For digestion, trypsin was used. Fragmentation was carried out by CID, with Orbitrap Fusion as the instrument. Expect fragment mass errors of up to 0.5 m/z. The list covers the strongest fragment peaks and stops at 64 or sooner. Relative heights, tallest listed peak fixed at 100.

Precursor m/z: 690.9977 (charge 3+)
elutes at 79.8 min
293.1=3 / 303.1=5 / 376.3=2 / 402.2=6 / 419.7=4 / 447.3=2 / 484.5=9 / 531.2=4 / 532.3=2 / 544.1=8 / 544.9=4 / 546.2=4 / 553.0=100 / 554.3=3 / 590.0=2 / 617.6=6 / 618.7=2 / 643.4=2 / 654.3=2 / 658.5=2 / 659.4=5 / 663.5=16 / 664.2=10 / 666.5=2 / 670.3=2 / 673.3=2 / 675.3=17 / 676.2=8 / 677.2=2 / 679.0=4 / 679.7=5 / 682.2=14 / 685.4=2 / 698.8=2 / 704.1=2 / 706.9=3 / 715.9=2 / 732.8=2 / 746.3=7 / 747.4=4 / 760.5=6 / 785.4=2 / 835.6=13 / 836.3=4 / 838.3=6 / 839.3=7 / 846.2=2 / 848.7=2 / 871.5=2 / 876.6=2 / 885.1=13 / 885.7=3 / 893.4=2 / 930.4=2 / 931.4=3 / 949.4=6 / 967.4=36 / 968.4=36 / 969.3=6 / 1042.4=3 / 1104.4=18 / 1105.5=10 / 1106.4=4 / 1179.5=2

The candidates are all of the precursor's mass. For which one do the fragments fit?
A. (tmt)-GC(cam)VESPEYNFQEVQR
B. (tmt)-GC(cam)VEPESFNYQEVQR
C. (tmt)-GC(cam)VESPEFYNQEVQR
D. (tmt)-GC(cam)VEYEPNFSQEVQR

Answer D: (tmt)-GC(cam)VEYEPNFSQEVQR. Match counts for b and y ions: 8 for A, 8 for B, 8 for C and 15 for D.

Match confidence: secure
Fragment ions:
- 303.1: y2
- 402.2: y3
- 484.5: b6++
- 531.2: y4
- 532.3: y4 isotope
- 544.1: y9-NH3++ or y9-H2O++
- 546.2: b3
- 553.0: y9++
- 659.4: y5
- 663.5: b9++
- 675.3: b4
- 676.2: b4 isotope
- 698.8: y11++
- 706.9: b10++
- 746.3: y6
- 747.4: y6 isotope
- 835.6: b12++
- 838.3: b5
- 885.1: b13++
- 893.4: y7
- 967.4: b6
- 1104.4: y9
- 1105.5: y9 isotope